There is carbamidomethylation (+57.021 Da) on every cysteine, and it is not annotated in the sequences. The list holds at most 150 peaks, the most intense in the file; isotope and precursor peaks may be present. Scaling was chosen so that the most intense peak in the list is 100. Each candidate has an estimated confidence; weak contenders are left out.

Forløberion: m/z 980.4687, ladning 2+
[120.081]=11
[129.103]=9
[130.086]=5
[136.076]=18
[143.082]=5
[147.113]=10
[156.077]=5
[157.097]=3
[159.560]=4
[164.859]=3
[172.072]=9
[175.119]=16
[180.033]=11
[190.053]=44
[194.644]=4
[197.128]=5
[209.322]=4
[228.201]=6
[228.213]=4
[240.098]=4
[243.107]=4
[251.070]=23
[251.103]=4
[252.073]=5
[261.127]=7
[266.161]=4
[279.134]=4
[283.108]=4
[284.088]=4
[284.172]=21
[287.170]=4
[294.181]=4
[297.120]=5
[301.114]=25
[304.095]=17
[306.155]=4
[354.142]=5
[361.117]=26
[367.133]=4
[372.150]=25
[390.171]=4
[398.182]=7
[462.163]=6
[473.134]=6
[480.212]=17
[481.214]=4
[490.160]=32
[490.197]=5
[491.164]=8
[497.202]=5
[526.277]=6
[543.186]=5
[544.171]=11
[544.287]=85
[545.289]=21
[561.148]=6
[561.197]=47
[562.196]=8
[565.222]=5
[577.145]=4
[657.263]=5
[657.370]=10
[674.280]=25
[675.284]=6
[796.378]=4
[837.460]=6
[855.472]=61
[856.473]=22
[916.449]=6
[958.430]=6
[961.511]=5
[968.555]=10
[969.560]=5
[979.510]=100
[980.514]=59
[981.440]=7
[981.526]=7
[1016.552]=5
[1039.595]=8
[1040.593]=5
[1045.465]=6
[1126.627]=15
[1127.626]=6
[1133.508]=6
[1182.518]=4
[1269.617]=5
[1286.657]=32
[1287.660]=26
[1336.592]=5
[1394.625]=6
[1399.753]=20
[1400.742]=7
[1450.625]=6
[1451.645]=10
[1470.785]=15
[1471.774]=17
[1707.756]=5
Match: [+42.0106]-M[+15.9949]NGEAICSALPTIPYHK - near certain
Modified residues: acetylation on the N-terminus and oxidation on M1
Molecular formula: C85H134N22O27S2
Calculated monoisotopic mass: 1958.9230 Da
Taxon: Homo sapiens
Order not fixed by the main ion series: P11-T12, P14-Y15
Matched peaks:
129.103: y1-H2O
130.086: y1-NH3
136.076: Y immonium
147.113: y1
172.072: int. NG
190.053: b1
240.098: b2-CH4SO
266.161: y2-H2O
284.172: y2
297.120: b3-CH4SO
301.114: int. NGE
304.095: b2
361.117: b3
372.150: int. NGEA
398.182: int. PYH
462.163: a4
473.134: b4-NH3
490.160: b4
491.164: b4 M+1
497.202: b5-CH4SO
526.277: y4-H2O
543.186: b5-H2O
544.171: b5-NH3
544.287: y4
545.289: y4 M+1
561.197: b5
562.196: b5 M+1
657.370: y5
674.280: b6
675.284: b6 M+1
837.460: y7-H2O
855.472: y7
856.473: y7 M+1
968.555: y8
969.560: y8 M+1
1039.595: y9
1040.593: y9 M+1
1126.627: y10
1127.626: y10 M+1
1286.657: y11
1287.660: y11 M+1
1470.785: y13

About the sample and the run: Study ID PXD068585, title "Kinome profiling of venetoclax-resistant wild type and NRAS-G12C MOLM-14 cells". The sample comes from Homo sapiens. Sample details: strain: MOLM-14; material: cells; genotype: NRAS G12C; extract: multiplexed kinase inhibitor bead enrichment. The proteins were cleaved with trypsin. Instrument: Q Exactive HF; fragmentation: HCD.